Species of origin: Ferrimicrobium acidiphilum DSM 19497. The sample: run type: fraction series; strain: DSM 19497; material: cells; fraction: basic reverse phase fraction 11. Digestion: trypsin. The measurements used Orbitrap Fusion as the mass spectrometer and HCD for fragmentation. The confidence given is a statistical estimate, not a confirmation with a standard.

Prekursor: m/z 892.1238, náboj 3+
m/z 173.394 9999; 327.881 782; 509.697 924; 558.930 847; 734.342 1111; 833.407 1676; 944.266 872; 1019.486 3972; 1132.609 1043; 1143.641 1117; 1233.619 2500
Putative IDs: {"LSIPEGTVTEIDSVTIWVMETEPK": "uncertain"}
Ion assignments:
m/z 173.394 9999 ?; 327.881 782 ?; 509.697 924 ?; 558.930 847 ?; 734.342 1111 y6; 833.407 1676 y7; 944.266 872 ?; 1019.486 3972 y8; 1132.609 1043 ?; 1143.641 1117 ?; 1233.619 2500 y10